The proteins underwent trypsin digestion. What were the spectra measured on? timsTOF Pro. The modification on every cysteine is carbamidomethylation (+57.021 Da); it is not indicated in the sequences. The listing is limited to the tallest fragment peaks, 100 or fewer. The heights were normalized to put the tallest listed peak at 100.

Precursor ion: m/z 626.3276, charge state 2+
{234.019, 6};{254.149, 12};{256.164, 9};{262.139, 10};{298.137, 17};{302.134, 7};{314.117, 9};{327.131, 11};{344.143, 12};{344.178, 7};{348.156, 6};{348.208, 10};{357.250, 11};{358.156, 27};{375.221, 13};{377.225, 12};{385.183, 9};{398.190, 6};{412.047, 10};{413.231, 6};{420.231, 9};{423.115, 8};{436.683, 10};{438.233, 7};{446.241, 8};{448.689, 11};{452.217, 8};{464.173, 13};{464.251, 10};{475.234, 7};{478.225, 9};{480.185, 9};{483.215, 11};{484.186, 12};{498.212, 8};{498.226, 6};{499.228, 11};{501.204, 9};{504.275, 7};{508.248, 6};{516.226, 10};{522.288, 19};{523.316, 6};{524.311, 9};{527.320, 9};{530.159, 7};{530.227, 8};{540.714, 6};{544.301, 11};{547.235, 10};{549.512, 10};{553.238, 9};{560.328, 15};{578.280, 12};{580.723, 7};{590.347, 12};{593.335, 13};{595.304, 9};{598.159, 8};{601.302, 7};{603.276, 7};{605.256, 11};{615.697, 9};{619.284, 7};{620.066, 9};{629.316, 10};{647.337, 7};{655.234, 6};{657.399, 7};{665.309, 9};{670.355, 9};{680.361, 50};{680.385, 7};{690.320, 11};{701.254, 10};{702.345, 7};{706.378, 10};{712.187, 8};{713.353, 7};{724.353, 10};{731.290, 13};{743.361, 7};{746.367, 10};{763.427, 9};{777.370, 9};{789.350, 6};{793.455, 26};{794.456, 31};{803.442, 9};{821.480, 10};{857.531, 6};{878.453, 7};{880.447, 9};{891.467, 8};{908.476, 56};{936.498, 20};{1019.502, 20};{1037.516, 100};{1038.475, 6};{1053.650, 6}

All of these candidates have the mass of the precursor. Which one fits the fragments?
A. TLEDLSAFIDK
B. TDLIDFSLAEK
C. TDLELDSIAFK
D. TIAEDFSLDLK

A - TLEDLSAFIDK. Matching the b and y ions to the spectrum gives 9 for A, 0 for B, 2 for C and 2 for D.

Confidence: firm
Ion assignments: 262.139 y2 | 344.178 b3 | 375.221 y3 | 504.275 y4-H2O | 522.288 y4 | 593.335 y5 | 680.361 y6 | 793.455 y7 | 908.476 y8 | 1019.502 y9-H2O | 1037.516 y9